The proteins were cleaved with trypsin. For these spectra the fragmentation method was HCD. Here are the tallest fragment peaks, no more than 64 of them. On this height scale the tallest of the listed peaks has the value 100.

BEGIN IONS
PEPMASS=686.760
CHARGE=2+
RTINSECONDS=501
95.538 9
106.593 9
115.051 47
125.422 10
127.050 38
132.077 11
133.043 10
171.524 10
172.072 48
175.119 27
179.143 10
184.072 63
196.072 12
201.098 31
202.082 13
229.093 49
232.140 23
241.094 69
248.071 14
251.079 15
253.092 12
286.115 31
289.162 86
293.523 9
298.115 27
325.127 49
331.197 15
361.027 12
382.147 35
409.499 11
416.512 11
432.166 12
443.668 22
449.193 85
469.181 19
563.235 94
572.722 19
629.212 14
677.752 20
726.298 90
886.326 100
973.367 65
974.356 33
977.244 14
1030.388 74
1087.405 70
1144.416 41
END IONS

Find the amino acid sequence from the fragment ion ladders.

Precursor record: m/z 686.760 | charge 2+ | neutral mass 1371.505 Da.

y series (read from the C-terminus; start 19.018, water plus a proton):
y1 175.119: +156.101 = R
y2 232.140: +57.021 = G
y3 289.162: +57.022 = G
y4 449.193: +160.031 = C(+57.02)
y5 563.235: +114.042 = N
y6 726.298: +163.063 = Y
y7 886.326: +160.028 = C(+57.02)
y8 973.367: +87.041 = S
y9 1030.388: +57.021 = G
y10 1087.405: +57.017 = G
y11 1144.416: +57.011 = G
Gap between the last y ion and the whole peptide (MH+): 228.10 = maybe D + L/I, or E + V, or M + P, or N + N; order not shown

b ladder, read from the N-terminal end, beginning with a proton (1.007):
b(n) 115.051: +114.044 = a gap consistent with N, or G + G
b(n) 172.072: +57.021 = G
b(n) 229.093: +57.021 = G
b(n) 286.115: +57.022 = G

Partial sequence: [gap 114.044]GGGGGSC[+57.0215]YNC[+57.0215]GGR.

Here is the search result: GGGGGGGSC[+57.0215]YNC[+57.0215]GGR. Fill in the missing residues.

114.044: GG, 114.043 by calculation
The peptide's calculated mass is 1371.504 Da.

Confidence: secure, 99%
Annotation: 175.12 is y_1 +R | 232.14 is y_2 +G | 289.16 is y_3 +G | 449.19 is y_4 +C[+57.0215] | 563.24 is y_5 +N | 726.30 is y_6 +Y | 886.33 is y_7 +C[+57.0215] | 443.67 is y_7²⁺ | 973.37 is y_8 +S | 1030.39 is y_9 +G | 1087.41 is y_10 +G | 1144.42 is y_11 +G | 572.72 is y_11²⁺ | 115.05 is b_2 +GG | 172.07 is b_3 +G | 229.09 is b_4 +G | 286.12 is b_5 +G | 432.17 is y_4-NH3 | 325.13 is b_6-H2O | 382.15 is b_7-H2O | 469.18 is b_8-H2O | 629.21 is b_9-H2O | 201.10 is a_4 | 677.75 is prec-H2O²⁺ | 184.07 is int(GGS-H2O) | 202.08 is int(GGS) | 248.07 is int(SC[+57.0215]) | 133.04 is immonium C(cam)